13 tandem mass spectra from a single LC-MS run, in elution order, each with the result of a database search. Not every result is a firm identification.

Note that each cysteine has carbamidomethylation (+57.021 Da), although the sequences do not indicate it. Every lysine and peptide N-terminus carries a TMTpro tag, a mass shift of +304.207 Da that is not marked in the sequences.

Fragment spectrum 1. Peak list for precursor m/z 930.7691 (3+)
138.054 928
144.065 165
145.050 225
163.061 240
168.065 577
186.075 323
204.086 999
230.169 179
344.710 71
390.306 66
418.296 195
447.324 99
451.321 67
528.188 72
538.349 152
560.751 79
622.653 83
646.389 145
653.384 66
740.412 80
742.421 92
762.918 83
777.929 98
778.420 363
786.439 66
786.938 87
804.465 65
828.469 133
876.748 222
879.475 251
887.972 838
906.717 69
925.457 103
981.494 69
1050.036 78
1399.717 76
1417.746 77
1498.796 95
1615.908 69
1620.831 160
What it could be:
#1 GIGN(HexNAc2Hex5)WSDSK as its M+2 isotope: 90%
Matched intensity: 59% | Backbone bonds with an ion: 5 of 8 | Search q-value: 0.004
Identified fragments: 138.054 is oxonium HexNAc fragment; 144.065 is oxonium HexNAc fragment; 168.065 is oxonium HexNAc-2H2O; 186.075 is oxonium HexNAc-H2O; 204.086 is oxonium HexNAc; 447.324 is a2; 451.321 is y1; 528.188 is oxonium Hex2HexNAc; 538.349 is y2; 646.389 is b4; 653.384 is y3; 740.412 is y4; 786.439 is Y0^2; 786.938 is Y0^2 M+1; 887.972 is Y1^2

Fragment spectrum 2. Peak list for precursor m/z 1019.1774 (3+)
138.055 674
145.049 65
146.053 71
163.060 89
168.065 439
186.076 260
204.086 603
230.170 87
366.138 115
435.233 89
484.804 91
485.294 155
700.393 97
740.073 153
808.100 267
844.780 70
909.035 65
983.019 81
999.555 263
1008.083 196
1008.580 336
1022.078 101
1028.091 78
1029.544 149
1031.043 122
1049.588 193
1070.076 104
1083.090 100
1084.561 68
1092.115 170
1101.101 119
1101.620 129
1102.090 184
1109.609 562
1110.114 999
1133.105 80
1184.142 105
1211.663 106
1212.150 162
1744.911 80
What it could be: unassigned

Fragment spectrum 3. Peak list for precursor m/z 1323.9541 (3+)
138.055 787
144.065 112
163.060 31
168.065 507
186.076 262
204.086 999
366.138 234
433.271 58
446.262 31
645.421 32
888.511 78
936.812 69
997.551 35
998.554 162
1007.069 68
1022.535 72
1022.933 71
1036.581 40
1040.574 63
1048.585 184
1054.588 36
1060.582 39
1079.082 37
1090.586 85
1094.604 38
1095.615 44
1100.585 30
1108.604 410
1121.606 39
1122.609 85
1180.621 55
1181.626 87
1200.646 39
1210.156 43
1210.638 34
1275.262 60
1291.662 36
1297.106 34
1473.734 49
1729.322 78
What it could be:
#1 QIVENFSPNQTK plus an N-glycan near 1956 Da; its composition is open, taking the precursor as the M+1 isotope peak: 90%
Identified fragments: 138.055 is oxonium HexNAc fragment; 144.065 is oxonium HexNAc fragment; 168.065 is oxonium HexNAc-2H2O; 186.076 is oxonium HexNAc-H2O; 204.086 is oxonium HexNAc; 366.138 is oxonium HexHexNAc; 433.271 is b1; 446.262 is y5^2; 645.421 is b3; 888.511 is b5; 1007.069 is Y0^2; 1094.604 is a7; 1095.615 is a7 M+1; 1108.604 is y7-NH3; 1122.609 is b7; 1181.626 is Y1+Fuc^2; 1210.156 is Y2^2

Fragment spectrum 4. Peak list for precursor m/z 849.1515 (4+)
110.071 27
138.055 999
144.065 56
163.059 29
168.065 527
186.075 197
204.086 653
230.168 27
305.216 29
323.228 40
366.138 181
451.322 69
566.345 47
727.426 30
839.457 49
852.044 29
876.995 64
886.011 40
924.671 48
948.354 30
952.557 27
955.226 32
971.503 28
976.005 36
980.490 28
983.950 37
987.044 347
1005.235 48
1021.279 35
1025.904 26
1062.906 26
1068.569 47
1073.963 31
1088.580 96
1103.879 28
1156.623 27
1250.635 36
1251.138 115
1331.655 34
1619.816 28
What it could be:
#1 N(HexNAc4Hex5)VTAQICIDK as its M+1 isotope: 90%
Matched intensity: 81% | Backbone bonds with an ion: 4 of 9 | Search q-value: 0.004
Identified fragments: 138.055 is oxonium HexNAc fragment; 144.065 is oxonium HexNAc fragment; 168.065 is oxonium HexNAc-2H2O; 186.075 is oxonium HexNAc-H2O; 204.086 is oxonium HexNAc; 305.216 is whole tag; 366.138 is oxonium HexHexNAc; 451.322 is y1; 566.345 is y2; 839.457 is y4; 952.557 is y5; 987.044 is Y1^2; 1088.580 is Y2^2; 1250.635 is Y4^2; 1251.138 is Y4^2 M+1; 1331.655 is Y5^2

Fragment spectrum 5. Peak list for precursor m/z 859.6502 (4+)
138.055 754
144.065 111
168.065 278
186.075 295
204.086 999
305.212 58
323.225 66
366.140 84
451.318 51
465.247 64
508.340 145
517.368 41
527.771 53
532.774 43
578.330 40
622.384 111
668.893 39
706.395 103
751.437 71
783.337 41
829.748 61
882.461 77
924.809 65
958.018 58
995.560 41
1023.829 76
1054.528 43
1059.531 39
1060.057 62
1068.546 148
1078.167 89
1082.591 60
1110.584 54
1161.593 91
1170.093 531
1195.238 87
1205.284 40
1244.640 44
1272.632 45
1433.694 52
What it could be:
#1 CIQAN(HexNAc4Hex3)YSLMENGK as its M+1 isotope: 90%
Matched intensity: 79% | Backbone bonds with an ion: 10 of 12 | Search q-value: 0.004
Identified fragments: 138.055 is oxonium HexNAc fragment; 144.065 is oxonium HexNAc fragment; 168.065 is oxonium HexNAc-2H2O; 186.075 is oxonium HexNAc-H2O; 204.086 is oxonium HexNAc; 305.212 is whole tag; 366.140 is oxonium HexHexNAc; 451.318 is y1; 465.247 is b1; 508.340 is y2; 578.330 is b2; 622.384 is y3; 706.395 is b3; 751.437 is y4; 882.461 is y5; 995.560 is y6; 1054.528 is b6; 1068.546 is Y0^2; 1082.591 is y7; 1170.093 is Y1^2; 1433.694 is Y4^2

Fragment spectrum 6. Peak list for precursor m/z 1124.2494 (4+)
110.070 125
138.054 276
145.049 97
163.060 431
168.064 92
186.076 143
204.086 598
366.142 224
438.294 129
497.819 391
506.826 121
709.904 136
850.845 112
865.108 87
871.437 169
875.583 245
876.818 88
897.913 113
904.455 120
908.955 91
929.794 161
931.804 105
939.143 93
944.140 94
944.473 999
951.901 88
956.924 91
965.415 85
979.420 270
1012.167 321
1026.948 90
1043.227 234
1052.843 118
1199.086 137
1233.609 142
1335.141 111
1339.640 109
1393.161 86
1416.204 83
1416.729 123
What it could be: no reliable match

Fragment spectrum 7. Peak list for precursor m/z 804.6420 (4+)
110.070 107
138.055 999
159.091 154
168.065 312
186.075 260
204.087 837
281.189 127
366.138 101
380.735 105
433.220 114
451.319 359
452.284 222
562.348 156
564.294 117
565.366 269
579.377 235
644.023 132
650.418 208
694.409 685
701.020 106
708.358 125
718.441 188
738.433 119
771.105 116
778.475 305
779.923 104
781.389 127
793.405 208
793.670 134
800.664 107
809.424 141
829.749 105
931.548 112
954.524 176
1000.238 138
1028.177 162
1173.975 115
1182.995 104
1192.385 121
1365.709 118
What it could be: not identified

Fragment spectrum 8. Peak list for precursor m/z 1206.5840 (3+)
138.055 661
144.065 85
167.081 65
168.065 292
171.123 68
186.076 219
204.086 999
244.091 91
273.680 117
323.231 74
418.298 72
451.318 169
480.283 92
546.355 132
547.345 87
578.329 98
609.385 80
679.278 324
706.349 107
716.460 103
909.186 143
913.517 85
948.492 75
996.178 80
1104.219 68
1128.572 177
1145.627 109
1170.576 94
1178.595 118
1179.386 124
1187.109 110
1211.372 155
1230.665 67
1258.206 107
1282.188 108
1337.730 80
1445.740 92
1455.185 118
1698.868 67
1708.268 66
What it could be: unassigned

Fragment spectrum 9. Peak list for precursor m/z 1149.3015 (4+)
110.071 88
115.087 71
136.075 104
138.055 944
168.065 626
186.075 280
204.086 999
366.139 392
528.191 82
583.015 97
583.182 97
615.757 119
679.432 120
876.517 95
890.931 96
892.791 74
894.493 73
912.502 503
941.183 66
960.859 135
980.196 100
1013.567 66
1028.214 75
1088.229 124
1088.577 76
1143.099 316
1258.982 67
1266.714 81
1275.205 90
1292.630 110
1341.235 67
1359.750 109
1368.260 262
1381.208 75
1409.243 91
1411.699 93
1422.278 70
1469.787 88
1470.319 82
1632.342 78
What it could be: no confident match

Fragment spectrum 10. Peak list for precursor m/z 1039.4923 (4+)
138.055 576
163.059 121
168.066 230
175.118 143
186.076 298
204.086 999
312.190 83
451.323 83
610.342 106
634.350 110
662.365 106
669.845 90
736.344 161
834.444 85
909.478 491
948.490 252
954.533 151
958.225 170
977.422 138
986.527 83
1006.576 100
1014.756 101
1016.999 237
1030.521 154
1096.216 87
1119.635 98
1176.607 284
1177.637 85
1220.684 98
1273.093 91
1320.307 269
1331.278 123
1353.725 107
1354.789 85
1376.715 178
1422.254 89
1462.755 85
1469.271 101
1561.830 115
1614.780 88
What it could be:
#1 GSQGQFPLTQNVTVVEGGTAILTCR carrying about 1216 Da of N-glycan of unsettled composition, taking the precursor as the M+1 isotope peak: 90%
Identified fragments: 138.055 is oxonium HexNAc fragment; 168.066 is oxonium HexNAc-2H2O; 175.118 is y1; 186.076 is oxonium HexNAc-H2O; 204.086 is oxonium HexNAc; 312.190 is PLT internal; 634.350 is b4; 662.365 is y5; 834.444 is y7; 909.478 is b6; 948.490 is y9; 958.225 is Y5^4; 1176.607 is y11; 1220.684 is b9; 1376.715 is y13; 1462.755 is b11; 1469.271 is Y0^2; 1561.830 is b12

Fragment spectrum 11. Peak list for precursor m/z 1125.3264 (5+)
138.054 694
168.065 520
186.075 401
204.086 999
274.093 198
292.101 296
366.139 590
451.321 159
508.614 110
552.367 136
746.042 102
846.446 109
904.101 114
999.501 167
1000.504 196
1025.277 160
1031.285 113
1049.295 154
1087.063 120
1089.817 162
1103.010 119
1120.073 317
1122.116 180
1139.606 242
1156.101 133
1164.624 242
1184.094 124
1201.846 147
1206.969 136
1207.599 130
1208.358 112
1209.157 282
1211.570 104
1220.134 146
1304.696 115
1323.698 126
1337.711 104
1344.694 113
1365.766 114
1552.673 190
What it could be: unassigned

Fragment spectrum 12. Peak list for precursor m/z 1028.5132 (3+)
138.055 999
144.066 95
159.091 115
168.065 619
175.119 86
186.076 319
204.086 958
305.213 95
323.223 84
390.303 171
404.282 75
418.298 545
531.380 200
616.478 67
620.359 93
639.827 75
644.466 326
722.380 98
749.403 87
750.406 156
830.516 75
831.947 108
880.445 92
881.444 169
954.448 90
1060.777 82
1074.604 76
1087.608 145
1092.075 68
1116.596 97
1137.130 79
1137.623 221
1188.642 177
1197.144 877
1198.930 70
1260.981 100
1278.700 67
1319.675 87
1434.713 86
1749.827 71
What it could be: none found

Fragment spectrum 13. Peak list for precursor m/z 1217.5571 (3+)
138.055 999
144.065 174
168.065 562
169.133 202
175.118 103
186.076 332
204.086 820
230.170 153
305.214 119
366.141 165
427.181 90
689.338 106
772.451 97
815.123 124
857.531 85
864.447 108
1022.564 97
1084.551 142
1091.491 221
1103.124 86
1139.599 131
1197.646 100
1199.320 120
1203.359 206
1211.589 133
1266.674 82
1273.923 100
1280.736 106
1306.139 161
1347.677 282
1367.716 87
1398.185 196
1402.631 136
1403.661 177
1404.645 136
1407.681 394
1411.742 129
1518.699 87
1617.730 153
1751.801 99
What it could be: unidentified

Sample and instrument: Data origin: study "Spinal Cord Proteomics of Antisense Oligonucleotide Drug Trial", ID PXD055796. The sample analysed here came from Homo sapiens. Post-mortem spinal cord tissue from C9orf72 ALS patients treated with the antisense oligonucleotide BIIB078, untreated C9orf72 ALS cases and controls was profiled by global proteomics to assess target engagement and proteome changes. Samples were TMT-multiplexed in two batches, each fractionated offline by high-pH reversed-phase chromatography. Recorded for this sample: run type: fraction series; material: spinal cord tissue; extract: high-pH reversed-phase peptide fraction; fraction: 86. Protease used: trypsin. Data were collected with HCD fragmentation on Orbitrap Astral.